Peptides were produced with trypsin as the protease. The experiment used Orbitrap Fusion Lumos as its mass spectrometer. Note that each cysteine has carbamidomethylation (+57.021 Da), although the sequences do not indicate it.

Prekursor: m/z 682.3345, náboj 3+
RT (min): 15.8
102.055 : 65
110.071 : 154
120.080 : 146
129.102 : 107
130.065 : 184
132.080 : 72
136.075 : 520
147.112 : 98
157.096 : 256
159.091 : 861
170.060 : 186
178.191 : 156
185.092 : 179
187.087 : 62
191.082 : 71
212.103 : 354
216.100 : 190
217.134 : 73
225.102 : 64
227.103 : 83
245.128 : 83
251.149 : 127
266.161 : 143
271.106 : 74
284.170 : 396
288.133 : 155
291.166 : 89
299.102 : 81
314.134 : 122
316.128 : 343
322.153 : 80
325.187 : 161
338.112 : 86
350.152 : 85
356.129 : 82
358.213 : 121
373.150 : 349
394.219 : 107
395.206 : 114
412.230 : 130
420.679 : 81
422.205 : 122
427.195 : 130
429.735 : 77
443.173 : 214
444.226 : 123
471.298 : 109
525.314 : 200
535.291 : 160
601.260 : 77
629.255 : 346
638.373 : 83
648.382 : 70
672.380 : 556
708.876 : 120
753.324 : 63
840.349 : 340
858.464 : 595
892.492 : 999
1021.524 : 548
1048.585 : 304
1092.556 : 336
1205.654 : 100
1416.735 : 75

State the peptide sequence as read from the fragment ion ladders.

The 3+ precursor ion, m/z 682.3345, has neutral mass 2043.982 Da.

y series | from C-terminus | start H2O + H+ (19.018):
y1 147.112: +128.094 = K
y2 284.170: +137.058 = H
y3 412.230: +128.060 = Q
y4 525.314: +113.084 = L/I
y5 672.380: +147.066 = F
y6 858.464: +186.084 = W
y7 1021.524: +163.060 = Y
y8 1092.556: +71.032 = A
y9 1205.654: +113.098 = L/I
y11 1416.735: +211.081 = a gap that may be N + P (this step gives no order)
Final y -> MH+: 628.25 = a gap, not read here

b series from the N-terminal end, starting value H+ (1.007):
b2 185.092: +184.085 = a gap that may be P + S (this step gives no order)
b3 314.134: +129.042 = E
b4 443.173: +129.039 = E
b5 629.255: +186.082 = W
b7 840.349: +211.094 = a gap that may be N + P (this step gives no order)

The steps fix [gap 184.085]EEW[gap 211.094]LAYWFLQHK, where a mass stands for residues that they leave open. Leu and Ile weigh the same, so both are written L.

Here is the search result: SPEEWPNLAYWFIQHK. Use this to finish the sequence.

Gap 184.085 -> SP (184.085)
Gap 211.094 -> PN (211.096)
Calculated mass 2043.984 Da; observed 2043.982 Da.

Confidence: 99%
Explained peaks:
  147.11 y1
  284.17 y2
  412.23 y3
  525.31 y4
  672.38 y5
  858.46 y6
  429.74 y6++
  1021.52 y7
  1092.56 y8
  1205.65 y9
  1416.74 y11
  708.88 y11++
  185.09 b2
  314.13 b3
  443.17 b4
  629.26 b5
  840.35 b7
  129.10 y1-H2O
  266.16 y2-H2O
  394.22 y3-H2O
  395.21 y3-NH3
  157.10 a2
  601.26 a5
  212.10 internal PN
  227.10 internal PE
  288.13 internal EW-CO
  316.13 internal EW
  322.15 internal YW-CO
  325.19 internal PNL
  350.15 internal YW
  102.06 imm. E
  110.07 imm. H
  120.08 imm. F
  136.08 imm. Y
  159.09 imm. W